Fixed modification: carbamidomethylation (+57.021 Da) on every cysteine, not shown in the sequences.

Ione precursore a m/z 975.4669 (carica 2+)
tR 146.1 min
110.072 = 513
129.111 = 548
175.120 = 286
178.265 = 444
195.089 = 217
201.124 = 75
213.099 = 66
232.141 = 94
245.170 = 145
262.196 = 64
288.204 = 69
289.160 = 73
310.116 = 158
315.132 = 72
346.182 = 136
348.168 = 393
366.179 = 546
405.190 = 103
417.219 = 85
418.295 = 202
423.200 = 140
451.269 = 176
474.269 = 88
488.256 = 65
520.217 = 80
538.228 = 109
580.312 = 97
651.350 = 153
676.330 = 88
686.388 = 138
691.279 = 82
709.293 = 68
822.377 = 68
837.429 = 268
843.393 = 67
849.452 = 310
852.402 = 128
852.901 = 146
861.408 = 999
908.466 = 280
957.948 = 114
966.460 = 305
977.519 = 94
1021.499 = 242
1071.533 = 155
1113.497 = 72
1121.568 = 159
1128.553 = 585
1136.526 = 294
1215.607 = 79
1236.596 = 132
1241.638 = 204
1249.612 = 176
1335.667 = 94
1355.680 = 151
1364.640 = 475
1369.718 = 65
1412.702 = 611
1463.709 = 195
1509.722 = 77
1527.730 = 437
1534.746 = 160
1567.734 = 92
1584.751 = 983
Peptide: EVHGN[+0.9840]GNLGYAWAEYLR - 99%
Modifications: deamidation on N5; Formula: C88H124N24O27; Calculated mass: 1948.9068 Da; Mass error: +6.4 ppm; Intensity explained: 64%; Bond coverage: 15 of 16; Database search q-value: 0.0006; Protein: Hypothetical conserved protein (RHE_PD00079, Q8KL08); Residues: 82-98; Precursor neutral mass: 1948.919 Da
Identified fragments:
m/z 175.120: y1
m/z 288.204: y2
m/z 451.269: y3
m/z 580.312: y4
m/z 651.350: y5
m/z 837.429: y6
m/z 908.466: y7
m/z 1071.533: y8
m/z 1128.553: y9
m/z 1241.638: y10
m/z 1355.680: y11
m/z 1412.702: y12
m/z 1527.730: y13
m/z 1584.751: y14
m/z 861.408: y15^2
m/z 366.179: b3
m/z 423.200: b4
m/z 538.228: b5
m/z 709.293: b7
m/z 822.377: b8
m/z 1113.497: b11
m/z 1509.722: y13-H2O
m/z 1567.734: y14-NH3
m/z 852.402: y15-H2O^2
m/z 852.901: y15-NH3^2
m/z 348.168: b3-H2O
m/z 405.190: b4-H2O
m/z 520.217: b5-H2O
m/z 691.279: b7-H2O
m/z 201.124: a2
m/z 966.460: prec-H2O^2
m/z 195.089: int HG
m/z 310.116: int HGN[+0.9840]
m/z 110.072: Imm-H

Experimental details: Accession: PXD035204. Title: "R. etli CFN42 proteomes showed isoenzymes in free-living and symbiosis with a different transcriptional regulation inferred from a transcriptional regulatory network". The sample analysed here came from Rhizobium etli CFN 42. Sample conditions: strain: CFN42; material: bacteroids from root nodules; setting: symbiosis with Phaseolus vulgaris; time: 18 days post-inoculation. Cleaved with trypsin. These are HCD spectra acquired on LTQ.